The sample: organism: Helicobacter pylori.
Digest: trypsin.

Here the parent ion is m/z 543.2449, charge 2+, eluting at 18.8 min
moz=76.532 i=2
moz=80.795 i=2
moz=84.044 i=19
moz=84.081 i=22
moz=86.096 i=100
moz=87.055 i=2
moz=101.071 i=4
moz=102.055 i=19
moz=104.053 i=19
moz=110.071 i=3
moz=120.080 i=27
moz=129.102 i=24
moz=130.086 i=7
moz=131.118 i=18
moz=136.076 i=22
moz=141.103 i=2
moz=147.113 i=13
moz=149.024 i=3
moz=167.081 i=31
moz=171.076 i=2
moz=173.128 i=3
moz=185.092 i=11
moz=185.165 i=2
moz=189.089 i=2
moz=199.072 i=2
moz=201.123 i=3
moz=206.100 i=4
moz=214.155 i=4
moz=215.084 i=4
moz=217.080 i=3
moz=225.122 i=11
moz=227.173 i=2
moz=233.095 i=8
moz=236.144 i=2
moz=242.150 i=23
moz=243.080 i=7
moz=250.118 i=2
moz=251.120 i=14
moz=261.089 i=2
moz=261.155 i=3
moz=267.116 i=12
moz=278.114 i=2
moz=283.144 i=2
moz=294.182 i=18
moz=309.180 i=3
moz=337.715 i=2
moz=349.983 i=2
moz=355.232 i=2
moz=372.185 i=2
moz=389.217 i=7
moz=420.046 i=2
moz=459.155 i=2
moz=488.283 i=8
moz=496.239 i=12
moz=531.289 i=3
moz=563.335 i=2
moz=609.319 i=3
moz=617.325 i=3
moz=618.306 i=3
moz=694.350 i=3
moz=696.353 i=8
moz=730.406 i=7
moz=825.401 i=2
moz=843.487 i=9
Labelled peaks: y1 +K at 147.113; y2 +F at 294.182; y4 +SD at 496.239; y5 +L at 609.319; y6 +S at 696.353; y7 +E at 825.401; b2 +EM at 261.089; y1-H2O at 129.102; y1-NH3 at 130.086; b2-H2O at 243.080; b4-H2O at 459.155; a1 at 102.055; a2 at 233.095; int. SL-CO at 173.128; int. ES-CO at 189.089; int. ES-H2O at 199.072; int. SL at 201.123; int. ES at 217.080; imm(E-H2O) at 84.044; imm(K-NH3) at 84.081; imm(L/I) at 86.096; imm(M) at 104.053; imm(F) at 120.080
Likeliest peptide: EMESLSDFK [high, 99%]
Modifications: none | Chemical formula: C46H72N10O18S | Calculated mass: 1084.4747 Da | Share of listed intensity explained: 57% | Backbone bonds with an ion: 6 of 8 | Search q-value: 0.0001 | Observed mass: 1084.475 Da | Stretches of unproven order: E1-M2, S6-D7
Probably co-isolated: LQLLEVNQK, 2+, precursor 542.82. Ions: b2 at 242.150; b3 at 355.232; y4 at 488.283; y5 at 617.325; y6 at 730.406; y7 at 843.487